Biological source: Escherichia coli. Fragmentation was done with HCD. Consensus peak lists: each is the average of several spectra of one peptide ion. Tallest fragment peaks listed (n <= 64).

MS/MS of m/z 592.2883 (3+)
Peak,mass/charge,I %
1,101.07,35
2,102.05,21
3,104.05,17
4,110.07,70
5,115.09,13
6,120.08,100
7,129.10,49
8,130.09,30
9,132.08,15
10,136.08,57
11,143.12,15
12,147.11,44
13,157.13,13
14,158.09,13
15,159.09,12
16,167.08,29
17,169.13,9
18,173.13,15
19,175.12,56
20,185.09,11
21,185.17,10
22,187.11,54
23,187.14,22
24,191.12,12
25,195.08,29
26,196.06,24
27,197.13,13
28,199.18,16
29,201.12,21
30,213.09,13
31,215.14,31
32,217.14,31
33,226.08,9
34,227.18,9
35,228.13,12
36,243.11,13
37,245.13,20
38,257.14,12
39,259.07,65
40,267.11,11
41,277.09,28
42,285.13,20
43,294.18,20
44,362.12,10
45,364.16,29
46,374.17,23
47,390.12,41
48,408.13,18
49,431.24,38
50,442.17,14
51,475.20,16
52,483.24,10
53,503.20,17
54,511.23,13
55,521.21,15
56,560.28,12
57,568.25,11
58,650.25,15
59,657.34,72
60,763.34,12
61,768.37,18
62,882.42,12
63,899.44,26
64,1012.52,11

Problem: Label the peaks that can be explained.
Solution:
147.11  y1
294.18  y2
431.24  y3
560.28  y4
657.34  y5
899.44  y7
1012.52  y8
277.09  b2
408.13  b3
521.21  b4
650.25  b5
763.34  b6
129.10  y1-H2O
130.09  y1-NH3
768.37  y6-NH3
882.42  y7-NH3
213.09  b2-CH4SO
259.07  b2-H2O
390.12  b3-H2O
503.20  b4-H2O
102.05  a1
199.18  internal-LI-CO
217.14  internal-ML-CO
227.18  internal-LI
228.13  internal-IN
243.11  internal-NQ
245.13  internal-ML
257.14  internal-HF-CO
267.11  internal-EH
285.13  internal-HF
364.16  internal-PEH
374.17  internal-MLE
511.23  internal-PEHF
101.07  imm. Q
104.05  imm. M
110.07  imm. H
120.08  imm. F

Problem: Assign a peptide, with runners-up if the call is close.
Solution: EM(+15.99)MLELINQPEHFK
ID confidence: very strong, 98%

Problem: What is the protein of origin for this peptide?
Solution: Ribosomal protein uL16 3-hydroxylase (roxA, P27431), residues 252 to 265.